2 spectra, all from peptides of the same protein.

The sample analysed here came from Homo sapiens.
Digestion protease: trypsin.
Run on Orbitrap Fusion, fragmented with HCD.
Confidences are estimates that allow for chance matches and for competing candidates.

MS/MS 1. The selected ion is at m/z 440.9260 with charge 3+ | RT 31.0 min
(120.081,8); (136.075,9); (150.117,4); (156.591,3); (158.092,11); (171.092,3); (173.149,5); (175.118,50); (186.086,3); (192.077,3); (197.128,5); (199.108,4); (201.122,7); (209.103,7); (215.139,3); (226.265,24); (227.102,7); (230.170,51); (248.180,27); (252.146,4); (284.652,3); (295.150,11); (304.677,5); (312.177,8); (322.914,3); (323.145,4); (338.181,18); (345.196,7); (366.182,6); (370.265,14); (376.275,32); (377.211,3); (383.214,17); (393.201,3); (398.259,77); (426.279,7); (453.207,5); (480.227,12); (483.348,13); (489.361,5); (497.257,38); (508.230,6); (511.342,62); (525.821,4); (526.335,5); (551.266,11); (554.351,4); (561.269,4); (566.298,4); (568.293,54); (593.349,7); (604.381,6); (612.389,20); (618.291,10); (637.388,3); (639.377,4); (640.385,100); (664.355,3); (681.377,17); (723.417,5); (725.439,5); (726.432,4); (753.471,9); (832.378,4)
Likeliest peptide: (tmt)-PALEIANAHR
Confidence: very high
Fragment matches: 175.118 -> y1, 312.177 -> y2, 156.591 -> y2^2, 383.214 -> y3, 497.257 -> y4, 568.293 -> y5, 284.652 -> y5^2, 681.377 -> y6, 398.259 -> b2, 511.342 -> b3, 640.385 -> b4, 753.471 -> b5, 158.092 -> y1-17, 295.150 -> y2-17, 480.227 -> y4-17, 551.266 -> y5-17, 664.355 -> y6-17, 370.265 -> a2, 483.348 -> a3, 612.389 -> a4, 186.086 -> int. AN, 209.103 -> int. AH, 323.145 -> int. NAH, 230.170 -> tag ion

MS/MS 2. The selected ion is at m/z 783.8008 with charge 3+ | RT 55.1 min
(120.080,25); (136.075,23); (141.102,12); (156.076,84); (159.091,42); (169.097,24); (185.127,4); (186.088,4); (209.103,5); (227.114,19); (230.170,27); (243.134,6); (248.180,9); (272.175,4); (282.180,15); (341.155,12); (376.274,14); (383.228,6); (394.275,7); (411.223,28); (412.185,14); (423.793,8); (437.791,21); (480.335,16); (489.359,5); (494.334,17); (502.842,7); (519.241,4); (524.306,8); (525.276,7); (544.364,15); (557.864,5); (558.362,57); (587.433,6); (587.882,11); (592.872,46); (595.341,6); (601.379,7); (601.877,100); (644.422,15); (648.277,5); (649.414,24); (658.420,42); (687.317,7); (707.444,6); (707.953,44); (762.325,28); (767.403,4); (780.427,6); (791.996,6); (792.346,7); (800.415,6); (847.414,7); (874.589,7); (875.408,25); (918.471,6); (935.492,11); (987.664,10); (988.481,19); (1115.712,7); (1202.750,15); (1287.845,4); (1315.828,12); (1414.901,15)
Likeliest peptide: (tmt)-K(tmt)ISSIQSIVPALEIANAH
Confidence: very high
Fragment matches: 156.076 -> y1, 227.114 -> y2, 341.155 -> y3, 525.276 -> y5, 767.403 -> y7, 935.492 -> y9, 394.275 -> b3^2, 437.791 -> b4^2, 987.664 -> b5, 494.334 -> b5^2, 1115.712 -> b6, 558.362 -> b6^2, 1202.750 -> b7, 601.877 -> b7^2, 1315.828 -> b8, 658.420 -> b8^2, 1414.901 -> b9, 707.953 -> b9^2, 791.996 -> b11^2, 209.103 -> y2-18, 918.471 -> y9-17, 592.872 -> b7-18^2, 649.414 -> b8-18^2, 1287.845 -> a8, 141.102 -> int. PA-28, 169.097 -> int. PA, 185.127 -> int. AL, 186.088 -> int. AN, 243.134 -> int. LE, 282.180 -> int. PAL, 411.223 -> int. PALE, 524.306 -> int. PALEI, 595.341 -> int. PALEIA, 230.170 -> tag ion

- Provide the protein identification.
  60 kDa heat shock protein, mitochondrial (HSPD1, P10809).

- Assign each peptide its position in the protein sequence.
  KISSIQSIVPALEIANAH (250-267), PALEIANAHR (259-268).

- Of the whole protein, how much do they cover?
  The peptides include 19 of the 573 residues of the protein (3%).